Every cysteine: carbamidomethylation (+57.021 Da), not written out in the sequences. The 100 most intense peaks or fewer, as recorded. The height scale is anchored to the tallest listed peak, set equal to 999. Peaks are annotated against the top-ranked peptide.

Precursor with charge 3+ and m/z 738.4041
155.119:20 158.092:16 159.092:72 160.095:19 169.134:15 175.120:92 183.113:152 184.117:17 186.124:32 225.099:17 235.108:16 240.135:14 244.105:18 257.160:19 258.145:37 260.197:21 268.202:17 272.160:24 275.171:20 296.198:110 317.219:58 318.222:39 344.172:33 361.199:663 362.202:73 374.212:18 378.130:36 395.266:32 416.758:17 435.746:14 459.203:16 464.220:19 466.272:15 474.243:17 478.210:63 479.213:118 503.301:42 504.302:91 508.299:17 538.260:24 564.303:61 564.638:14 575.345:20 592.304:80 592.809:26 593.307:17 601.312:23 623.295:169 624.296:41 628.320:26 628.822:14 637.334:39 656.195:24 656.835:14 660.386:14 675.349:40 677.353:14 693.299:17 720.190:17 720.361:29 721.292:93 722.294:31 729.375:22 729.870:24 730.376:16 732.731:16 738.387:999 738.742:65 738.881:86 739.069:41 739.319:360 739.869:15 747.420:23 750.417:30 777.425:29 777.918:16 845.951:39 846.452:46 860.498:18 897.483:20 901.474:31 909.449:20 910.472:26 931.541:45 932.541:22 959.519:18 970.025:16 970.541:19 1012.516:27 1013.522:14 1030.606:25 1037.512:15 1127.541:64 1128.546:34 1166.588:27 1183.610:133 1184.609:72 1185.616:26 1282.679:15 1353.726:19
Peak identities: 155.119 = a2; 183.113 = b2; 184.117 = b2+i; 257.160 = y2-18; 258.145 = y2-17; 268.202 = a3; 272.160 = internal SIA; 275.171 = y2; 296.198 = b3; 374.212 = b7^2; 395.266 = b4; 435.746 = y7^2; 466.272 = b9^2; 592.304 = y10^2; 592.809 = y10^2+i; 593.307 = y10^2+2i; 660.386 = b6; 677.353 = y12^2; 732.731 = parent-17^3; 747.420 = b7; 750.417 = b14^2; 777.425 = y14^2; 845.951 = y15^2; 846.452 = y15^2+i; 860.498 = b8; 901.474 = y16-17^2; 931.541 = b9; 932.541 = b9+i; 959.519 = y17^2; 970.025 = b18^2; 1030.606 = b10; 1166.588 = y10-17; 1183.610 = y10; 1184.609 = y10+i; 1185.616 = y10+2i; 1282.679 = y11; 1353.726 = y12
ID: [+26.0157]-VGIVQHSIAVPTDRPVNEQK [high, 85%]
Error: -2.7 ppm | Explained intensity: 23% | Protein match: Beta-ureidopropionase (100329149, D2Y5R5) | Location: 74-93 | Protein's organism: Bombyx mori | Observed mass: 2212.190 Da | Order not fixed by the main ion series: V1-G2, P11-D13, P15-E18, Q19-K20

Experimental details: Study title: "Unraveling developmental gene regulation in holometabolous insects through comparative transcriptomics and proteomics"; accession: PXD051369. The sample was taken from Bombyx mori. Experimental condition: material: whole animal; time: pupa, day 3 post-pupation; stage: pupa. For digestion, trypsin was used. Precursors were fragmented using HCD; instrument: Orbitrap Exploris 480.